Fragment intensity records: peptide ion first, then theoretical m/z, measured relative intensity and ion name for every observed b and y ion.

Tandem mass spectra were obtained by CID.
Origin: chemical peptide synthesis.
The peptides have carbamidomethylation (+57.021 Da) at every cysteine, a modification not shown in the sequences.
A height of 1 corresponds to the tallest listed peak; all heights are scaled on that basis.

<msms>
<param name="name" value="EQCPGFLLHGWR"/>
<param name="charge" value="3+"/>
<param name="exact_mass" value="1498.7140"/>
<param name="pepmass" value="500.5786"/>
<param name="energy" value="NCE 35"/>
<peaks>
<ion peak_mz="175.12" i="0.006" ann="y1+"/>
<ion peak_mz="181.10" i="0.001" ann="y2++"/>
<ion peak_mz="258.11" i="0.012" ann="b2+"/>
<ion peak_mz="278.14" i="0.019" ann="y4++"/>
<ion peak_mz="334.68" i="0.011" ann="y5++"/>
<ion peak_mz="391.23" i="0.376" ann="y6++"/>
<ion peak_mz="418.14" i="0.009" ann="b3+"/>
<ion peak_mz="418.22" i="0.009" ann="y3+"/>
<ion peak_mz="464.76" i="0.022" ann="y7++"/>
<ion peak_mz="493.27" i="0.047" ann="y8++"/>
<ion peak_mz="515.19" i="0.004" ann="b4+"/>
<ion peak_mz="541.76" i="1.000" ann="b9++"/>
<ion peak_mz="541.80" i="1.000" ann="y9++"/>
<ion peak_mz="555.28" i="0.009" ann="y4+"/>
<ion peak_mz="570.27" i="0.002" ann="b10++"/>
<ion peak_mz="572.21" i="0.003" ann="b5+"/>
<ion peak_mz="621.81" i="0.317" ann="y10++"/>
<ion peak_mz="668.36" i="0.003" ann="y5+"/>
<ion peak_mz="719.28" i="0.001" ann="b6+"/>
<ion peak_mz="832.37" i="0.002" ann="b7+"/>
<ion peak_mz="928.52" i="0.001" ann="y7+"/>
<ion peak_mz="945.45" i="0.001" ann="b8+"/>
<ion peak_mz="985.54" i="0.001" ann="y8+"/>
</peaks>
</msms>

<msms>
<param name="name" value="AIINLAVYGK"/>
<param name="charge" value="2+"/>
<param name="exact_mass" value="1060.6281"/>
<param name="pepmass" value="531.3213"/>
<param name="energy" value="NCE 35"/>
<peaks>
<ion peak_mz="185.13" i="0.187" ann="b2+"/>
<ion peak_mz="204.13" i="0.081" ann="y2+"/>
<ion peak_mz="269.16" i="0.001" ann="y5++"/>
<ion peak_mz="298.21" i="0.093" ann="b3+"/>
<ion peak_mz="325.70" i="0.001" ann="y6++"/>
<ion peak_mz="367.20" i="0.428" ann="y3+"/>
<ion peak_mz="382.72" i="0.001" ann="y7++"/>
<ion peak_mz="412.26" i="0.128" ann="b4+"/>
<ion peak_mz="439.26" i="0.478" ann="y8++"/>
<ion peak_mz="466.27" i="0.225" ann="y4+"/>
<ion peak_mz="495.80" i="0.026" ann="y9++"/>
<ion peak_mz="525.34" i="0.046" ann="b5+"/>
<ion peak_mz="537.30" i="0.279" ann="y5+"/>
<ion peak_mz="596.38" i="0.114" ann="b6+"/>
<ion peak_mz="650.39" i="0.169" ann="y6+"/>
<ion peak_mz="695.45" i="0.238" ann="b7+"/>
<ion peak_mz="764.43" i="0.495" ann="y7+"/>
<ion peak_mz="858.51" i="0.117" ann="b8+"/>
<ion peak_mz="877.51" i="1.000" ann="y8+"/>
<ion peak_mz="915.53" i="0.023" ann="b9+"/>
<ion peak_mz="990.60" i="0.005" ann="y9+"/>
</peaks>
</msms>

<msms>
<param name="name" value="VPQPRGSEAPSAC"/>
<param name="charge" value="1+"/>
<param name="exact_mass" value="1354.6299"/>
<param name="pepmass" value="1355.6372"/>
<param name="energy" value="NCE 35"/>
<peaks>
<ion peak_mz="422.24" i="0.004" ann="b4+"/>
<ion peak_mz="434.17" i="0.027" ann="y4+"/>
<ion peak_mz="505.21" i="0.023" ann="y5+"/>
<ion peak_mz="578.34" i="0.134" ann="b5+"/>
<ion peak_mz="635.36" i="0.036" ann="b6+"/>
<ion peak_mz="721.28" i="0.008" ann="y7+"/>
<ion peak_mz="722.39" i="0.078" ann="b7+"/>
<ion peak_mz="778.30" i="0.023" ann="y8+"/>
<ion peak_mz="851.44" i="1.000" ann="b8+"/>
<ion peak_mz="922.47" i="0.241" ann="b9+"/>
<ion peak_mz="934.40" i="0.069" ann="y9+"/>
<ion peak_mz="1019.53" i="0.014" ann="b10+"/>
<ion peak_mz="1031.46" i="0.681" ann="y10+"/>
<ion peak_mz="1106.56" i="0.053" ann="b11+"/>
<ion peak_mz="1159.52" i="0.356" ann="y11+"/>
<ion peak_mz="1177.60" i="0.602" ann="b12+"/>
<ion peak_mz="1256.57" i="0.089" ann="y12+"/>
</peaks>
</msms>

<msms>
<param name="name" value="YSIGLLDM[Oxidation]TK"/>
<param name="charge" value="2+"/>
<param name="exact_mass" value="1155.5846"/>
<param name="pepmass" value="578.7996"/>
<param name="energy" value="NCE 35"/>
<peaks>
<ion peak_mz="248.16" i="0.005" ann="y2+"/>
<ion peak_mz="251.10" i="0.069" ann="b2+"/>
<ion peak_mz="312.16" i="0.002" ann="y5++"/>
<ion peak_mz="364.19" i="0.014" ann="b3+"/>
<ion peak_mz="368.70" i="0.003" ann="y6++"/>
<ion peak_mz="395.20" i="0.049" ann="y3+"/>
<ion peak_mz="397.21" i="0.006" ann="y7++"/>
<ion peak_mz="421.21" i="0.044" ann="b4+"/>
<ion peak_mz="453.75" i="0.164" ann="y8++"/>
<ion peak_mz="497.27" i="0.038" ann="y9++"/>
<ion peak_mz="510.22" i="0.174" ann="y4+"/>
<ion peak_mz="534.29" i="0.078" ann="b5+"/>
<ion peak_mz="623.31" i="0.365" ann="y5+"/>
<ion peak_mz="647.38" i="0.039" ann="b6+"/>
<ion peak_mz="736.39" i="0.150" ann="y6+"/>
<ion peak_mz="762.40" i="0.037" ann="b7+"/>
<ion peak_mz="793.41" i="1.000" ann="y7+"/>
<ion peak_mz="906.50" i="0.190" ann="y8+"/>
<ion peak_mz="909.44" i="0.008" ann="b8+"/>
<ion peak_mz="993.53" i="0.065" ann="y9+"/>
<ion peak_mz="1010.49" i="0.010" ann="b9+"/>
</peaks>
</msms>

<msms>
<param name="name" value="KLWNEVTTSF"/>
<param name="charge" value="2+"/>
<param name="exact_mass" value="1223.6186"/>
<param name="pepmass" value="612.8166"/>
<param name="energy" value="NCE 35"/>
<peaks>
<ion peak_mz="242.19" i="0.040" ann="b2+"/>
<ion peak_mz="253.12" i="0.563" ann="y2+"/>
<ion peak_mz="336.18" i="0.035" ann="b5++"/>
<ion peak_mz="354.17" i="0.272" ann="y3+"/>
<ion peak_mz="428.27" i="0.160" ann="b3+"/>
<ion peak_mz="436.24" i="0.017" ann="b7++"/>
<ion peak_mz="455.21" i="0.542" ann="y4+"/>
<ion peak_mz="486.76" i="0.019" ann="b8++"/>
<ion peak_mz="530.28" i="0.389" ann="b9++"/>
<ion peak_mz="542.31" i="0.099" ann="b4+"/>
<ion peak_mz="554.28" i="0.227" ann="y5+"/>
<ion peak_mz="671.35" i="0.236" ann="b5+"/>
<ion peak_mz="683.32" i="0.097" ann="y6+"/>
<ion peak_mz="770.42" i="1.000" ann="b6+"/>
<ion peak_mz="797.37" i="0.111" ann="y7+"/>
<ion peak_mz="871.47" i="0.569" ann="b7+"/>
<ion peak_mz="972.51" i="0.833" ann="b8+"/>
<ion peak_mz="983.45" i="0.078" ann="y8+"/>
<ion peak_mz="1059.55" i="0.620" ann="b9+"/>
<ion peak_mz="1096.53" i="0.004" ann="y9+"/>
</peaks>
</msms>

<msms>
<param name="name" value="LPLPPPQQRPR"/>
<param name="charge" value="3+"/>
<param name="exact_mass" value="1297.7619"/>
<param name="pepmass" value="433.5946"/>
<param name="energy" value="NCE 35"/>
<peaks>
<ion peak_mz="136.59" i="0.001" ann="y2++"/>
<ion peak_mz="175.12" i="0.003" ann="y1+"/>
<ion peak_mz="211.14" i="0.109" ann="b2+"/>
<ion peak_mz="214.64" i="0.001" ann="y3++"/>
<ion peak_mz="272.17" i="0.003" ann="y2+"/>
<ion peak_mz="324.23" i="0.067" ann="b3+"/>
<ion peak_mz="391.23" i="0.013" ann="y6++"/>
<ion peak_mz="421.28" i="0.008" ann="b4+"/>
<ion peak_mz="428.27" i="0.002" ann="y3+"/>
<ion peak_mz="439.75" i="0.071" ann="y7++"/>
<ion peak_mz="488.28" i="1.000" ann="y8++"/>
<ion peak_mz="514.31" i="0.002" ann="b9++"/>
<ion peak_mz="518.33" i="0.001" ann="b5+"/>
<ion peak_mz="544.82" i="0.214" ann="y9++"/>
<ion peak_mz="556.33" i="0.002" ann="y4+"/>
<ion peak_mz="562.83" i="0.001" ann="b10++"/>
<ion peak_mz="593.35" i="0.117" ann="y10++"/>
<ion peak_mz="615.39" i="0.003" ann="b6+"/>
<ion peak_mz="684.39" i="0.001" ann="y5+"/>
<ion peak_mz="743.45" i="0.001" ann="b7+"/>
<ion peak_mz="781.44" i="0.001" ann="y6+"/>
<ion peak_mz="878.50" i="0.001" ann="y7+"/>
</peaks>
</msms>